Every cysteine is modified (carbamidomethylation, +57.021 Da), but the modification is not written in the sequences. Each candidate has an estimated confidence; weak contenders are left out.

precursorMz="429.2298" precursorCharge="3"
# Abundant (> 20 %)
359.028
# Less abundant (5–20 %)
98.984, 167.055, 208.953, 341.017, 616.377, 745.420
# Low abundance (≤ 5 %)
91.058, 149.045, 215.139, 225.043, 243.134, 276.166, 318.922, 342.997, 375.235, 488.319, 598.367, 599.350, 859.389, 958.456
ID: LTIVGDGPDKDR (90%)
Calculated mass: 1284.6674 Da | Backbone bonds with an ion: 4 of 11 | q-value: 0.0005 | Residues whose order the peaks leave open: L1-T2, G5-D6, G7-R12
Ions assigned: 215.139 b2+, 599.350 b6+, 859.389 y8+, 958.456 y9+

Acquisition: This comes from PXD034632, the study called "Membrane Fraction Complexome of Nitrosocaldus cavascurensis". The sample originates from Candidatus Nitrosocaldus cavascurensis. Conditions of this sample: material: cell membrane fraction; medium: freshwater medium with 1 mM ammonium chloride and 1 mM pyruvate; setting: bioreactor batch culture at 68 °C, pH 7.0; extract: n-dodecyl-beta-D-maltoside solubilized membrane proteins, blue-native PAGE gel bands. Digested with trypsin. Data were collected on Q Exactive HF. Note that fragments of known charge are reported as if singly charged.